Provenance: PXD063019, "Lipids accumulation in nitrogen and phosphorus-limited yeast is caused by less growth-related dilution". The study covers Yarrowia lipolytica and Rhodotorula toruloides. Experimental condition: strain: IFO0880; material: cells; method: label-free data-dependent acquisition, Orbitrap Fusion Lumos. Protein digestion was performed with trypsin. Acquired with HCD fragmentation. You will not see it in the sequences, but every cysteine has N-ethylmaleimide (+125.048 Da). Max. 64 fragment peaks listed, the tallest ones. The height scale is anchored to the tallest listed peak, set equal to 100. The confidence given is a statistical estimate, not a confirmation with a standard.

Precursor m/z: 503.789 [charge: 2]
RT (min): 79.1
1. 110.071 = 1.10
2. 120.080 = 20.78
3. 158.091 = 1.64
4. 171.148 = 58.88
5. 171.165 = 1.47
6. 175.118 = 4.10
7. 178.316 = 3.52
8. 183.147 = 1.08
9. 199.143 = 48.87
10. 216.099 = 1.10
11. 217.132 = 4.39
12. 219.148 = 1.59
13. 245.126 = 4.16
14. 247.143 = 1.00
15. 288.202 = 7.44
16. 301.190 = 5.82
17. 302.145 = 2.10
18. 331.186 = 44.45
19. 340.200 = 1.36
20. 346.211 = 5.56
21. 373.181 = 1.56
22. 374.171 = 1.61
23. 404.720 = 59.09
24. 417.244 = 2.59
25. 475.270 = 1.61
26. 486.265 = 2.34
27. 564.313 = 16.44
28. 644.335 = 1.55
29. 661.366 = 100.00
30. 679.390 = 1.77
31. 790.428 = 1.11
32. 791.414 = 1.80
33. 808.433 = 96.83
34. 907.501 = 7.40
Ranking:
#1 VVFPFELR, probability 99%
Calculated mass: 1005.5648 Da; Cleavages seen: 7 of 7; Precursor neutral mass: 1005.563 Da; Order not fixed by the main ion series: none
Annotation: y1 at 175.118, y2 at 288.202, y3 at 417.244, y4 at 564.313, y5 at 661.366, y5++ at 331.186, y6 at 808.433, y6++ at 404.720, y7 at 907.501, b2 at 199.143, b3 at 346.211, y1-NH3 at 158.091, y5-NH3 at 644.335, y6-H2O at 790.428, a2 at 171.148, int(FP-CO) at 217.132, int(VF-CO) at 219.148, int(FP) at 245.126, int(VF) at 247.143, int(PFE) at 374.171, imm F at 120.080